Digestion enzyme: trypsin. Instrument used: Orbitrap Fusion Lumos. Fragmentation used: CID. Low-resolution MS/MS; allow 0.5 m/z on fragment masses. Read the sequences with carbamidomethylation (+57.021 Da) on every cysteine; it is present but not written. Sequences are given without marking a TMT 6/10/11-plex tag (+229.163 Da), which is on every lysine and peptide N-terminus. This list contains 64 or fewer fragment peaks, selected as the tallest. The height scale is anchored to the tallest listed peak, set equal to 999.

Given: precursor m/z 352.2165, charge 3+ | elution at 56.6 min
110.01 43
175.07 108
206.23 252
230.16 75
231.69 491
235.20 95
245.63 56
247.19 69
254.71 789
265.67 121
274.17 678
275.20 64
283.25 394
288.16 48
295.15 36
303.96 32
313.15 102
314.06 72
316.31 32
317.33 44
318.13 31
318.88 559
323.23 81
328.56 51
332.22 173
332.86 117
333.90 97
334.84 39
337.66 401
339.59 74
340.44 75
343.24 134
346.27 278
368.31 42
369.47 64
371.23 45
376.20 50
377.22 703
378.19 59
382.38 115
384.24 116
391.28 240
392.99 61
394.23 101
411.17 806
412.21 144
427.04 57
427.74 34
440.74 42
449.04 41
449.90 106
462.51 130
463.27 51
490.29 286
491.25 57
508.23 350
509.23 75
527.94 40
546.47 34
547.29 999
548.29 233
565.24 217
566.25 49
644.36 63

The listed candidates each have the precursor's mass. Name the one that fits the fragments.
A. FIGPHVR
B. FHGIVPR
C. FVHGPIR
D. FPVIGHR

Answer: A

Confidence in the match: 0.99
Fragment annotation: 547.29 (b3) | 411.17 (y3) | 254.71 (y4++) | 377.22 (b1) | 274.17 (y2) | 283.25 (y5++) | 508.23 (y4) | 490.29 (b2) | 346.27 (p-H2O+++) | 206.23 (y3++) | 391.28 (b5++) | 548.29 (b3 13C) | 565.24 (y5) | 412.21 (y3 13C) | 382.38 (b5-H2O++) | 175.07 (y1) | 509.23 (y4 13C) | 644.36 (b4) | 378.19 (b1 13C) | 566.25 (y5 13C) | 110.01 (imm. H) | 440.74 (b6++)